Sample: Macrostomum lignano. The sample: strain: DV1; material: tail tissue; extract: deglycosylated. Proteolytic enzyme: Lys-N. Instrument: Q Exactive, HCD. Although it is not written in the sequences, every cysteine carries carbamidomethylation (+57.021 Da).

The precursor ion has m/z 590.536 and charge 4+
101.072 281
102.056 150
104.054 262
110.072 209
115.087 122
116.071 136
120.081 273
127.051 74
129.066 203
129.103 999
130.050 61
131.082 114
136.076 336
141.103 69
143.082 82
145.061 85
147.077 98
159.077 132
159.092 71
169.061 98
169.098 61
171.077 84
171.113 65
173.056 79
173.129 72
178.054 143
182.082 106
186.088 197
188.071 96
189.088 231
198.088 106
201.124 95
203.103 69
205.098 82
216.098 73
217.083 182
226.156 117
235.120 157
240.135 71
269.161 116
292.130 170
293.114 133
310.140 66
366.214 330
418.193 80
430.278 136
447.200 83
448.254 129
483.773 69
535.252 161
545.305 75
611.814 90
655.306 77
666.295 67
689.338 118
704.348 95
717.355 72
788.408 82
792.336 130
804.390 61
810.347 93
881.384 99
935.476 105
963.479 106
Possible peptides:
1. KYEGGMGSAAGQSSLFVKNHQY, 0.99
Mods: none; Monoisotopic mass: 2358.1063 Da; Intensity explained: 37%; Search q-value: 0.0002; Species: Macrostomum lignano; Stretches of unproven order: K1-G5, G7-S8, A10-Q12, S13-L15, K18-N19
Marked peaks: 101.072 (immonium Q), 102.056 (immonium E), 104.054 (immonium M), 110.072 (immonium H), 120.081 (immonium F), 136.076 (immonium Y), 182.082 (y1), 198.088 (internal-GSA-18), 216.098 (internal-GSA), 292.130 (y2-18), 293.114 (y2-17), 310.140 (y2), 447.200 (y3), 535.252 (b5), 611.814 (y10^2), 666.295 (b6), 689.338 (y5), 788.408 (y6), 792.336 (b8-18), 810.347 (b8), 881.384 (b9), 935.476 (y7)